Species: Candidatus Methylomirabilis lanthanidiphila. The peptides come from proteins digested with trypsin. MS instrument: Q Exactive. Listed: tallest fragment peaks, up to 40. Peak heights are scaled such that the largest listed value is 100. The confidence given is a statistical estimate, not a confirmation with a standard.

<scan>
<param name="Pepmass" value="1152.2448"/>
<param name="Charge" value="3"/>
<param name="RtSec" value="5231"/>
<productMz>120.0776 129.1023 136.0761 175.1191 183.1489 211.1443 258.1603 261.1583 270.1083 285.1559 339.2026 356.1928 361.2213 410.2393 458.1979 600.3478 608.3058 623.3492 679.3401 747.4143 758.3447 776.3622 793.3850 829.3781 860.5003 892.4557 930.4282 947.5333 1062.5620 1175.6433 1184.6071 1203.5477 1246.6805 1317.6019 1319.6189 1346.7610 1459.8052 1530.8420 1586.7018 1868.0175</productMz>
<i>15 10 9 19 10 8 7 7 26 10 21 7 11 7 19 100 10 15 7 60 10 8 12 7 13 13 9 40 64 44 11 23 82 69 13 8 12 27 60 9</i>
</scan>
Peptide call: RS[Formyl]ADGGVSATTTANPGDPLQANVAIDSLFPAASVR
Reliability: 65%
Other possibilities: [Formyl]-RSADGGVSATTTANPGDPLQANVAIDSLFPAASVR (confidence 10%); RSADGGVS[Formyl]ATTTANPGDPLQANVAIDSLFPAASVR (confidence 5%)
Neutral mass: 3453.713 Da
Annotation, taking the likeliest candidate:
y1+	175.1191
y3+	361.2213
y6+	600.3478
y7+	747.4143
y8+	860.5003
y9+	947.5333
y10+	1062.5620
y11+	1175.6433
y12+	1246.6805
y14+	1459.8052
y15+	1530.8420
b4+	458.1979
b8+	758.3447
b9+	829.3781
b10+	930.4282
b13+	1203.5477
b14+	1317.6019
b17+	1586.7018
internal PL-CO	183.1489
internal PL	211.1443
internal LF	261.1583
internal PGD	270.1083
internal ANV	285.1559
internal PLQ	339.2026
internal ANVA	356.1928
internal PLQA	410.2393
internal PGDPLQ	608.3058
internal PLQANV	623.3492